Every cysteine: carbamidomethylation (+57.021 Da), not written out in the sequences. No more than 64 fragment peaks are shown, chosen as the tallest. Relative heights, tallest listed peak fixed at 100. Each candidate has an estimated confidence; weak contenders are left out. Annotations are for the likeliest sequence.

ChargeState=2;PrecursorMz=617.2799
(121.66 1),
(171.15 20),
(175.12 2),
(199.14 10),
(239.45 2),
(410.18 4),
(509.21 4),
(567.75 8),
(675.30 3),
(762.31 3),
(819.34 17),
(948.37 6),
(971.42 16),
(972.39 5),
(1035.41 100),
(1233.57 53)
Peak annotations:
mz,ion
175.12,y(1) +R
675.30,y(5)
762.31,y(6) +S
819.34,y(7) +G
410.18,y(7)(2+)
948.37,y(8) +E
1035.41,y(9) +S
567.75,y(10)(2+) +V
199.14,b(2) +VV
509.21,y(9)-H2O(2+)
171.15,a(2)
Plausible peptides: {"VVSEGSSEM[Oxidation]HR": "99%"}
Formula: C48H80N16O20S; Theoretical neutral mass: 1232.5456 Da; Intensity explained: 70%; Backbone bonds with an ion: 7 of 10; Species: Drosophila melanogaster; Observed mass: 1232.545 Da; Residues the ladder does not order: S7-H10

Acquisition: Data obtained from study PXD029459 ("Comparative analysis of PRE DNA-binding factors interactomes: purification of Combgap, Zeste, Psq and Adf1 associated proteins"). The sample under study is from Drosophila melanogaster. Affinity purification coupled to mass spectrometry was used to identify proteins associated with four Polycomb Response Element DNA-binding factors (Combgap, Psq, Zeste and Adf1) in Drosophila. Nuclear extracts from S2 cells were immunoprecipitated with polyclonal antibodies against each factor or with non-immune rabbit IgG as a control, each in triplicate. Experimental condition: strain: S2 cells; material: nuclear extract; extract: immunoprecipitation eluate. Protein digestion was performed with trypsin. MS instrument: Orbitrap Fusion Lumos.